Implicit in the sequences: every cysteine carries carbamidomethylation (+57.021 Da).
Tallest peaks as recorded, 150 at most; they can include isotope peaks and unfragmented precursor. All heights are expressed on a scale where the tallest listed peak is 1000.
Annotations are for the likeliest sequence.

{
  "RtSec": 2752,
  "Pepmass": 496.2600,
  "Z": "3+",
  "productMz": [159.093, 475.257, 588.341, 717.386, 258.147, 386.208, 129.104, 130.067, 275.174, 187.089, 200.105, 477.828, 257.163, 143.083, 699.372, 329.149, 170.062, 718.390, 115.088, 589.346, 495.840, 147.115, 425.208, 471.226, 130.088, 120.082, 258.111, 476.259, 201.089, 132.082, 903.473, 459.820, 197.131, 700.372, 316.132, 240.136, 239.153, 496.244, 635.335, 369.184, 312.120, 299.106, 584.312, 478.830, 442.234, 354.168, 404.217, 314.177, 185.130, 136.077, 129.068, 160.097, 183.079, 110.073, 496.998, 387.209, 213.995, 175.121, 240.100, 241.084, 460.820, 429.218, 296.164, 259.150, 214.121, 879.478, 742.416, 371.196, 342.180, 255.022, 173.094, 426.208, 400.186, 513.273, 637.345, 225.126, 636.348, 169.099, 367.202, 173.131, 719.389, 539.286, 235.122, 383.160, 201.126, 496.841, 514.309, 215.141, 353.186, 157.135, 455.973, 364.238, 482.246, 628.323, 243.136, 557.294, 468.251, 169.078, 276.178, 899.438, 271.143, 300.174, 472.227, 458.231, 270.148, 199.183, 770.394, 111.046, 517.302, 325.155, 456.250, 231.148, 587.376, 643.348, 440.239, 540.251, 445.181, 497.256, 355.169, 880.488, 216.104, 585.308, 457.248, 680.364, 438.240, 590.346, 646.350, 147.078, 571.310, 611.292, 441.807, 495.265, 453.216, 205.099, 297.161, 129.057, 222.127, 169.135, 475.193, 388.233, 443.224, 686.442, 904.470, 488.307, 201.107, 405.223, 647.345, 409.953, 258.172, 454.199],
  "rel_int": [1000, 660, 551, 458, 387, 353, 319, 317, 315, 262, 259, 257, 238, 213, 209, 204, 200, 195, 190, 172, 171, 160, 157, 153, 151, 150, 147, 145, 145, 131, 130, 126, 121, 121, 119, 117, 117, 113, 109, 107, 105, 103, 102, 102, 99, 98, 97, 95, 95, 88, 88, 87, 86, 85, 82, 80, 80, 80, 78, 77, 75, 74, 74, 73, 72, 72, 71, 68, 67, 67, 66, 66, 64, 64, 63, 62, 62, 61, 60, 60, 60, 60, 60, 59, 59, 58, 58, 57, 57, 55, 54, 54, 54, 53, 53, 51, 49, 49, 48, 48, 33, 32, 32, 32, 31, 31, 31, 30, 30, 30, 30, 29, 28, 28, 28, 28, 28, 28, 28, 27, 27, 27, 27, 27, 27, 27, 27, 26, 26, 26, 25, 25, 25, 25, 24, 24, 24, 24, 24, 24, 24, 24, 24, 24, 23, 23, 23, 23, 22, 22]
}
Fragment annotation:
W immonium: 159.093
y(4): 475.257
y(5): 588.341
y(6): 717.386
y(2)-17: 258.147
y(3)-18: 386.208
y(1)-18: 129.104
y(2): 275.174
int(AQ): 200.105
y(2)-18: 257.163
b(2): 143.083
y(6)-18: 699.372
int(AQE): 329.149
y(6) isotope: 718.390
a(2): 115.088
y(5) isotope: 589.346
y(1): 147.115
b(5): 471.226
y(1)-17: 130.088
int(QE): 258.111
y(4) isotope: 476.259
int(AE): 201.089
y(7): 903.473
y(6)-18 isotope: 700.372
int(WE): 316.132
b(6): 584.312
int(AQEL): 442.234
y(3): 404.217
int(ELA): 314.177
int(LA): 185.130
W immonium isotope: 160.097
int(AE-18): 183.079
y(3)-18 isotope: 387.209
int(QE-18): 240.100
int(ELW): 429.218
int(ELA-18): 296.164
y(2)-17 isotope: 259.150
b(3): 214.121
int(QEL): 371.196
b(4): 342.180
int(AE-28): 173.094
int(AAQE): 400.186
int(EL-18): 225.126
y(6) 2nd isotope: 719.389
int(EL-28): 215.141
int(QEL-18): 353.186
int(LA-28): 157.135
y(10)-18^2: 628.323
int(EL): 243.136
y(2) isotope: 276.178
b(8): 899.438
int(AAQ): 271.143
int(LW): 300.174
b(5) isotope: 472.227
y(4)-17: 458.231
b(7): 770.394
b(4)-17: 325.155
y(4)-18: 457.248
y(5) 2nd isotope: 590.346
y(5)-17: 571.310
b(5)-18: 453.216
y(7) isotope: 904.470
int(AQ) isotope: 201.107
y(3) isotope: 405.223
b(5)-17: 454.199
Assignment: AAAQELWELAEQK (prob. 99%)
Elemental formula: C66H103N17O22 | Explained intensity: 62% | Bond coverage: 11 of 12 | Observed mass: 1485.758 Da

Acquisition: Origin (species): Homo sapiens. Fragmentation was done with HCD.